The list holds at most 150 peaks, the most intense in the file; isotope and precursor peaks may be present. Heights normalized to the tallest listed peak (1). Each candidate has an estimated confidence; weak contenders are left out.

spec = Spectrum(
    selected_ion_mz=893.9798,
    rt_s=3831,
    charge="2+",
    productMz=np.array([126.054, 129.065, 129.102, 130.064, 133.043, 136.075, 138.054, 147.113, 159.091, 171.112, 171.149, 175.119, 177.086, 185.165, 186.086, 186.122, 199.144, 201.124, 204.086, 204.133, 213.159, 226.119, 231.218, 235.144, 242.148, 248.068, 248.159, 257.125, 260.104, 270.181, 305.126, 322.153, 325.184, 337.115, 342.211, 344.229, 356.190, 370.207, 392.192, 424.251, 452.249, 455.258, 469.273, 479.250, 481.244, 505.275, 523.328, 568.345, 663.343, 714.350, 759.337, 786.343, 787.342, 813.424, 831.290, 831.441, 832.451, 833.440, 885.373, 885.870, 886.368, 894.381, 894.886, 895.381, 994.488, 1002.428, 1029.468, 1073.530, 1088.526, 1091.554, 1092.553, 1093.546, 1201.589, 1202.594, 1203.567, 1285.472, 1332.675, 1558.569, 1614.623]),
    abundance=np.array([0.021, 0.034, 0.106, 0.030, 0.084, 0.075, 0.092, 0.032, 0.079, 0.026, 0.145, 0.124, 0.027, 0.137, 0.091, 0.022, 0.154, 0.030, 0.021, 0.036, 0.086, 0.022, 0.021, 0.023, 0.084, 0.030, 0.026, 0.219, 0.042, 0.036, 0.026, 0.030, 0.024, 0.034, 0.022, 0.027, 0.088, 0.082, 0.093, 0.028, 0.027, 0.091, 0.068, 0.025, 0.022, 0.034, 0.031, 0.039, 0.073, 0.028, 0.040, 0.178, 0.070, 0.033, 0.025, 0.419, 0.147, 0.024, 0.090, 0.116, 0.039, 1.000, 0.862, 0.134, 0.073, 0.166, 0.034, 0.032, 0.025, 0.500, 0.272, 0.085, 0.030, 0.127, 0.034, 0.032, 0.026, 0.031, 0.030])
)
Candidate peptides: {"VVAGQLQPYPAGTLGMGK": "99%"}
PTMs: none | Elemental formula: C80H131N21O23S | Precursor error: +0.2 ppm | Share of listed intensity explained: 43% | Bond coverage: 12 of 17 | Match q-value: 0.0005 | Observed mass: 1785.945 Da
Peak labels: internal-AG 129.065, y1-H2O 129.102, imm. Y 136.075, y1 147.113, internal-VA 171.112, a2 171.149, internal-GQ 186.086, y2-H2O 186.122, b2 199.144, y2 204.133, internal-QP 226.119, internal-QL 242.148, internal-AGQ 257.125, b3 270.181, internal-VAGQ 356.190, internal-QLQ 370.207, y4 392.192, b5 455.258, y5 505.275, b6 568.345, y7 663.343, y9-H2O 813.424, y9 831.441, y9+i 832.451, y10 994.488, y11-H2O 1073.530, y11 1091.554, y11+i 1092.553, y12-H2O 1201.589, y12-NH3 1202.594, y13 1332.675

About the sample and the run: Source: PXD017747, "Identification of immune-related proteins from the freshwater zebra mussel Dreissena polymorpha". Sample species: Dreissena polymorpha. The study looks for immune proteins of the zebra mussel Dreissena polymorpha by exposing pooled hemolymph ex vivo for 4 h to the protozoan Cryptosporidium parvum or to RNA poly I:C (a virus mimic), against unexposed controls. Hemocytes and plasma were analysed separately by label-free shotgun proteomics, with five replicates per condition and compartment. Enzymatic digestion was performed using trypsin. Run on Q Exactive HF.